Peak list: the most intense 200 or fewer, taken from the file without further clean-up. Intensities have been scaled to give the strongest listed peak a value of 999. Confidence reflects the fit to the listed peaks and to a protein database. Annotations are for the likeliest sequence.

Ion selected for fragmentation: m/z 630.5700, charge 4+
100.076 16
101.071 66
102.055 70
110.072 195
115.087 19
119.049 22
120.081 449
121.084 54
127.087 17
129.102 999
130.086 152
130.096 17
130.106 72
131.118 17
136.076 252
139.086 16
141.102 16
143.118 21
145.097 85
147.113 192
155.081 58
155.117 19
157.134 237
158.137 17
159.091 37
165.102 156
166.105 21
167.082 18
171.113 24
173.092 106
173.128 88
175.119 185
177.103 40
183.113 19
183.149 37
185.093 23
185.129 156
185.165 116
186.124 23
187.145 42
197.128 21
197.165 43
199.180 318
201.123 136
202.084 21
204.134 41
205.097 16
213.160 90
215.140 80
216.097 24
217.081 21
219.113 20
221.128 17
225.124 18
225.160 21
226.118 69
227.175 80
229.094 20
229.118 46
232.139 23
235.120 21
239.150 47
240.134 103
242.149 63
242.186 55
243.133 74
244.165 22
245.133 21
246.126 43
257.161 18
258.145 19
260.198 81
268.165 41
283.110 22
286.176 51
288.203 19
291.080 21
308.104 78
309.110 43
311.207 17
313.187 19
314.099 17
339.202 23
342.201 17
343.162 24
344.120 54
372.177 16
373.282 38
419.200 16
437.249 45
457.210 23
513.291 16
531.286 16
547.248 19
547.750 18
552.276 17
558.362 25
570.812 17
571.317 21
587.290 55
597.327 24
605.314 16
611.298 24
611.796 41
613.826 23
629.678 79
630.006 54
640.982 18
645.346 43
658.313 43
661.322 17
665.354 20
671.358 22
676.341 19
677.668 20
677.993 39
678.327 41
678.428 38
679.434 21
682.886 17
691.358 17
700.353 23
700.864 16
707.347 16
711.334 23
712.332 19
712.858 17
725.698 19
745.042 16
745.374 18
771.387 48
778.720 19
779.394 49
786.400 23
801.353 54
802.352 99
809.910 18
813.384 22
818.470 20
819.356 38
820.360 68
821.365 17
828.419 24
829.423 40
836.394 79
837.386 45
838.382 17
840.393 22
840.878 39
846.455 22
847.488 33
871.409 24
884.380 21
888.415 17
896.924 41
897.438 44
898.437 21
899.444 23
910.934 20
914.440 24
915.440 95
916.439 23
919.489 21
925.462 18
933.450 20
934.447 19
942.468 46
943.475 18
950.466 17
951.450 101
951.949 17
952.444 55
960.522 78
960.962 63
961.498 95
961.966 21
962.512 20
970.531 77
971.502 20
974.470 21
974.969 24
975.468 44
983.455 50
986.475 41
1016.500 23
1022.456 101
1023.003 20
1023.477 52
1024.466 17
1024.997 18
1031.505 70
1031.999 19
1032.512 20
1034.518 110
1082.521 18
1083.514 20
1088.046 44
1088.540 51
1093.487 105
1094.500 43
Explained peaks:
129.10,y1-H2O
157.13,a2
147.11,y1
185.13,b2
130.09,y1-NH3
1093.49,y10
1022.46,y9
836.39,y7
130.11,y1-H2O M+1
102.06,Imm-E
960.96,y17^2
286.18,b3
896.92,y16^2
268.17,b3-H2O
611.30,y11^2
711.33,y13^2
339.20,b4-H2O
547.25,y10^2
547.75,y10^2 M+1
640.98,y17^3
158.14,a2 M+1
888.42,y16-NH3^2
707.35,y6
Best match: LATALQ(+0.98)KLEEAEKAADESERGMK [more likely than not]; LATALQKLEEAEKAADESERGMK as its M+1 isotope [less likely]
The 1 Da shift has two readings: isotope or deamidation.

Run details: The sample was sourced from Homo sapiens. The sample: material: primary fibroblasts; treatment: untreated control; extract: nuclear protein fraction; method: LC-MS/MS Q Exactive, data-dependent, label-free. Digestion of the proteins employed trypsin. Fragmentation type: HCD.